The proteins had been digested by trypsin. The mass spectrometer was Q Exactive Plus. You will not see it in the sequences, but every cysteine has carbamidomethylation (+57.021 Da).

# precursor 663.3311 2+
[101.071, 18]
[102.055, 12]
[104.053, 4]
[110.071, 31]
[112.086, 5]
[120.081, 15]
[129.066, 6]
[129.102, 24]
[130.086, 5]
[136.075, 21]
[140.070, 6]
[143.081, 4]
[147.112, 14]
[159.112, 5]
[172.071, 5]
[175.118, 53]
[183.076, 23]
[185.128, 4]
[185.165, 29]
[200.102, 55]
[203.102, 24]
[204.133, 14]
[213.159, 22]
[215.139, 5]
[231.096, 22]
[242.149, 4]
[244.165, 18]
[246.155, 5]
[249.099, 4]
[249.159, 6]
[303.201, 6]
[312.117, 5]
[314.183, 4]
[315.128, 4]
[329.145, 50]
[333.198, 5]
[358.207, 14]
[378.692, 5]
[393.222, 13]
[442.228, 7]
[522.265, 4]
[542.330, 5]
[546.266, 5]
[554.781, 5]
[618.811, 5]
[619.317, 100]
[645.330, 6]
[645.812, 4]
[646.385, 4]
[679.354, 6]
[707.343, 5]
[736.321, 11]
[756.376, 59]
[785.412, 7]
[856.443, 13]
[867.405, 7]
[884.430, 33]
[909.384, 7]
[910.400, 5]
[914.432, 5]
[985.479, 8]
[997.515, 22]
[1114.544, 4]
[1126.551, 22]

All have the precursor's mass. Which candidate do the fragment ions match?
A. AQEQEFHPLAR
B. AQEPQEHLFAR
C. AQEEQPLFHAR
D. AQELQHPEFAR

D, that is, AQELQHPEFAR.

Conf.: high, 99%
Ion assignments:
* 619.317 = y5+
* 756.376 = y6+
* 200.102 = b2+
* 175.118 = y1+
* 329.145 = b3+
* 884.430 = y7+
* 110.071 = imm. H
* 183.076 = b2-NH3+
* 997.515 = y8+
* 1126.551 = y9+
* 101.071 = imm. Q
* 120.081 = imm. F
* 393.222 = y3+
* 102.055 = imm. E
* 867.405 = y7-NH3+
* 442.228 = b4+
* 378.692 = y6++
* 312.117 = b3-NH3+
* 112.086 = imm. R-NH3
* 707.343 = b6+
* 618.811 = y10-H2O++
* 554.781 = y9-H2O++
* 246.155 = y2+
* 242.149 = int(LQ)
* 522.265 = y4+